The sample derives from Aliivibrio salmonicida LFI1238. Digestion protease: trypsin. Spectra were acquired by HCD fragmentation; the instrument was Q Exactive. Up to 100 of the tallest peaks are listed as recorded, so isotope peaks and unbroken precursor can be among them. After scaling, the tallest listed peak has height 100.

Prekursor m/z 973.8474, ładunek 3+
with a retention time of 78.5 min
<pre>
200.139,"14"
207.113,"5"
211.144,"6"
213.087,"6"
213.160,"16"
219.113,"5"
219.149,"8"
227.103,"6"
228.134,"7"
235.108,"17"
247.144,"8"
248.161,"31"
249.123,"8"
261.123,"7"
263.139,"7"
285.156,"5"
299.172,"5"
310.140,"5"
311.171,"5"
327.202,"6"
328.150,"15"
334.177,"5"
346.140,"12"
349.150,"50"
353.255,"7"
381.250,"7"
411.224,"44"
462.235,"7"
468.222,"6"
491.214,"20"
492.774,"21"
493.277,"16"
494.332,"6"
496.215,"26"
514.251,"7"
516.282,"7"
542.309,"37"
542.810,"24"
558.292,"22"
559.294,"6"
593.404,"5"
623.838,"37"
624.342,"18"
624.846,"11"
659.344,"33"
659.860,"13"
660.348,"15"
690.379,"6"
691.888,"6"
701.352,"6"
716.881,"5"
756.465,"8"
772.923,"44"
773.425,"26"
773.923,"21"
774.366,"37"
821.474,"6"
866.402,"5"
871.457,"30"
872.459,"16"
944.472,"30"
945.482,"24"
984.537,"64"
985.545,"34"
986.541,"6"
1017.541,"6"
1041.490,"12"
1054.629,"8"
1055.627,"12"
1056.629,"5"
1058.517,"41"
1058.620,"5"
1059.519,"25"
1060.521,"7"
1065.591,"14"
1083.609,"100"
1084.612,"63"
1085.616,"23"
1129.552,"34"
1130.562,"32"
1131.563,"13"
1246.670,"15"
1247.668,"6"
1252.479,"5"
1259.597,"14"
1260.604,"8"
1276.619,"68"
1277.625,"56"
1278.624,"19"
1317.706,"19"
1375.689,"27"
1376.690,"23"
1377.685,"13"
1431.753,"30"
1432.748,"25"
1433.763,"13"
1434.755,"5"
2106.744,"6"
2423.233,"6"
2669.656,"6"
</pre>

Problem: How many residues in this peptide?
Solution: Residues: 26.

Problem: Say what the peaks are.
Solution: 248.161 is y2+; 411.224 is y3+; 558.292 is y4+; 659.344 is y5+; 774.366 is y6+; 944.472 is y8+; 1058.517 is y9+; 1129.552 is y10+; 1276.619 is y11+; 1375.689 is y12+; 261.123 is b2+; 491.214 is b4+; 701.352 is b6+; 871.457 is b8+; 984.537 is b9+; 1083.609 is b10+; 1246.670 is b11+; 1317.706 is b12+; 1431.753 is b13+; 1041.490 is y9-NH3+; 1259.597 is y11-NH3+; 1065.591 is b10-H2O+; 200.139 is internal NL-CO; 207.113 is internal YA-CO; 211.144 is internal PI; 213.160 is internal LV; 219.113 is internal FA; 219.149 is internal VF-CO; 227.103 is internal PE; 228.134 is internal NL; 235.108 is internal YA; 247.144 is internal VF; 249.123 is internal TF; 263.139 is internal VY; 285.156 is internal NGI; 299.172 is internal ANL; 310.140 is internal PET-H2O; 327.202 is internal NLV; 328.150 is internal PET; 334.177 is internal VYA; 349.150 is internal YAN; 381.250 is internal PIGL; 462.235 is internal YANL; 494.332 is internal PIGLL; 593.404 is internal PIGLLV; 559.294 is y4+ isotope; 660.348 is y5+ isotope; 872.459 is b8+ isotope; 945.482 is y8+ isotope; 985.545 is b9+ isotope; 986.541 is b9+ 2nd isotope; 1059.519 is y9+ isotope; 1060.521 is y9+ 2nd isotope; 1084.612 is b10+ isotope; 1085.616 is b10+ 2nd isotope; 1130.562 is y10+ isotope; 1131.563 is y10+ 2nd isotope; 1247.668 is b11+ isotope; 1260.604 is y11-NH3+ isotope; 1277.625 is y11+ isotope; 1278.624 is y11+ 2nd isotope; 1376.690 is y12+ isotope; 1377.685 is y12+ 2nd isotope; 1432.748 is b13+ isotope; 1433.763 is b13+ 2nd isotope; 1434.755 is b13+ 3rd isotope

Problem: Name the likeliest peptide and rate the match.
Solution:
1. YPETPIGLLVYANLVFANGIDTFYTK: 98%

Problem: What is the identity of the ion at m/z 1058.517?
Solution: mz=1058.517; ion=y9+; description=the last 9 residues (NGIDTFYTK), charge 1+

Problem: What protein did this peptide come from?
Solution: Tryptophan synthase alpha chain (trpA, B6EJA2), residues 92 to 117.

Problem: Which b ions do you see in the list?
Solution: b2, b4, b6, b8, b9, b10, b11, b12 and b13.

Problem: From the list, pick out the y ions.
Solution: y2, y3, y4, y5, y6, y8, y9, y10, y11 and y12.